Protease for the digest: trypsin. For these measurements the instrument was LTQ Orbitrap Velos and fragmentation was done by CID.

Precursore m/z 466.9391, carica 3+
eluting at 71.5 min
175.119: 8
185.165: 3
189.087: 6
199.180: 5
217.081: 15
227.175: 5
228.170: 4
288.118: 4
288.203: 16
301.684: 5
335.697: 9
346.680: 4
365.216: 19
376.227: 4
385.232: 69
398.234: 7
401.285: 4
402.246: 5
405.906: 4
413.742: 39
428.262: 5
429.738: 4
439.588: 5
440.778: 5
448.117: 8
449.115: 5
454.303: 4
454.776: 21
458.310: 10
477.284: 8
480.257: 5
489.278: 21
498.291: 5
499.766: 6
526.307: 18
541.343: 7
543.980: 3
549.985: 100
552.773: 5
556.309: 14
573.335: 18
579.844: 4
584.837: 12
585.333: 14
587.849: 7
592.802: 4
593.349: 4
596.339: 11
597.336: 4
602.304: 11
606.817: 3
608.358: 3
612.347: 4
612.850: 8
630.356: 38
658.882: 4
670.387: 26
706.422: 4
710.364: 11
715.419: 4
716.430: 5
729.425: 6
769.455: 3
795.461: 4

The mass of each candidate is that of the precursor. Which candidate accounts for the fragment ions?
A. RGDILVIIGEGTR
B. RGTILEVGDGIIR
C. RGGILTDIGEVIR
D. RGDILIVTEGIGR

Candidate B. Series b and y, matched ions: 4 for A, 20 for B, 7 for C and 4 for D.

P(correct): 99%
Matched peaks:
| m/z | ion |
|---|---|
| 175.119 | y(1) |
| 199.180 | int IL-CO |
| 227.175 | int IL |
| 288.203 | y(2) |
| 335.697 | b(6)++ |
| 365.216 | y(7)++ |
| 376.227 | b(7)-H2O++ |
| 385.232 | b(7)++ |
| 401.285 | y(3) |
| 413.742 | b(8)++ |
| 428.262 | b(4) |
| 429.738 | y(8)++ |
| 458.310 | y(4) |
| 499.766 | b(10)++ |
| 541.343 | b(5) |
| 556.309 | b(11)++ |
| 573.335 | y(5) |
| 584.837 | y(11)-NH3++ |
| 593.349 | y(11)++ |
| 612.347 | y(6)-H2O |
| 612.850 | b(12)++ |
| 630.356 | y(6) |
| 670.387 | b(6) |
| 729.425 | y(7) |
| 769.455 | b(7) |